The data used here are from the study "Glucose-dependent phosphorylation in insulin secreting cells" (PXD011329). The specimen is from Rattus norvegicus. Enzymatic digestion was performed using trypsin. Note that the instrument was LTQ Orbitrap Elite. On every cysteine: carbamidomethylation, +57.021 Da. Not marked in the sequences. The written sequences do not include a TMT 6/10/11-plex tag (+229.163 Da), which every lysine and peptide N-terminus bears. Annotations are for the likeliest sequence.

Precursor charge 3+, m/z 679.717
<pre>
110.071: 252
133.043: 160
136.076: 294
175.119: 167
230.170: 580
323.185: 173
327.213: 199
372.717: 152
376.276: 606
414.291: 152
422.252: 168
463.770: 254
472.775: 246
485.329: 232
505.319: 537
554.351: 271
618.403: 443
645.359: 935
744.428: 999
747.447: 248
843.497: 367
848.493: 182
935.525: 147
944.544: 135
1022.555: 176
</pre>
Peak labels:
y1 +K	376.28
y2 +E	505.32
y3 +L	618.40
y4 +E	747.45
y5 +T	848.49
y6 +S	935.53
y7 +S	1022.56
b2 +AI	414.29
b3 +A	485.33
b4 +C	645.36
b5 +V	744.43
b6 +V	843.50
b7 +T	944.54
immonium C(cam)	133.04
tag ion	230.17
Leading candidate: AIACVVTASSTELEK [0.99]
Modifications: only the fixed ones | Elemental formula: C82[13C]8H155N19[15N]2O29S | Monoisotopic mass: 2036.1229 Da | Matched intensity: 73% | Cleavages seen: 13 of 14 | From protein: Ecm29 proteasome adaptor and scaffold (Ecpas, A0A8I6A123) | Species: Rattus norvegicus | Precursor neutral mass: 2036.129 Da | Residues whose order the peaks leave open: A1-I2